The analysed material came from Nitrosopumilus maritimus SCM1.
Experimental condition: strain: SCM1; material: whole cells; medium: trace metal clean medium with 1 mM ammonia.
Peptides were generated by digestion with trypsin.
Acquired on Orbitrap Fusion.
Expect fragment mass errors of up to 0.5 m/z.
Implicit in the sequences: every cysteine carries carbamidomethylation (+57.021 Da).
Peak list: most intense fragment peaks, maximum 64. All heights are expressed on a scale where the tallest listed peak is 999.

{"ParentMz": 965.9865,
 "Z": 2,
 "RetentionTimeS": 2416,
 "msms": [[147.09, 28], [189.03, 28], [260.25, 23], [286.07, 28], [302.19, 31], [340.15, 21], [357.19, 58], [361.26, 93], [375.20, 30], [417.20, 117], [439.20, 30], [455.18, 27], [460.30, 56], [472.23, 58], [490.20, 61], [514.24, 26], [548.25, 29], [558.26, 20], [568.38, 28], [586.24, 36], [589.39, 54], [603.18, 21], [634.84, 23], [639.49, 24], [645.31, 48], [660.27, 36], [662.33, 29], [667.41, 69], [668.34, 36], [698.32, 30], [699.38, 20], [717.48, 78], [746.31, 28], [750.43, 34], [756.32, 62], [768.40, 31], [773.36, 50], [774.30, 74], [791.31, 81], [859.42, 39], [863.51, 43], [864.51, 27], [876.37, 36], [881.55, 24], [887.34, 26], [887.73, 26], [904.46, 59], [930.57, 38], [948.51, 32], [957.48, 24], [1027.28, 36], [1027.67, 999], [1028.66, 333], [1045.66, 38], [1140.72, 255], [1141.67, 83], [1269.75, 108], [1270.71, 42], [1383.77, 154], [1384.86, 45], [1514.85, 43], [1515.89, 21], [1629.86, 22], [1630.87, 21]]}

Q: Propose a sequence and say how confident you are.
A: MGLDMNELPNVQEVTIK
ID confidence: confident
Alternative assignments: n/a

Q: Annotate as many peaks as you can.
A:
m/z 1027.67: y9
m/z 1028.66: y9 13C
m/z 1140.72: y10
m/z 1383.77: y12
m/z 417.20: b4
m/z 1269.75: y11
m/z 361.26: y3
m/z 1141.67: y10 13C
m/z 791.31: b7
m/z 717.48: y6
m/z 774.30: b7-NH3
m/z 904.46: b8
m/z 460.30: y4
m/z 589.39: y5
m/z 773.36: b7-H2O
m/z 645.31: b6-NH3
m/z 1384.86: y12 13C
m/z 1514.85: y13
m/z 1270.71: y11 13C
m/z 930.57: y8
m/z 302.19: b3
m/z 662.33: b6
m/z 548.25: b5
m/z 189.03: b2
m/z 147.09: y1
m/z 887.34: b8-NH3
m/z 260.25: y2
m/z 1629.86: y14
m/z 1515.89: y13 13C
m/z 1630.87: y14 13C

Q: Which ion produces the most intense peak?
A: The peak at m/z 1027.67 comes from y9, that is, the last 9 residues (PNVQEVTIK), charge 1+.

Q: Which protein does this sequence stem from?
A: Nascent polypeptide-associated complex protein (nac, A9A620), residues 16 to 32.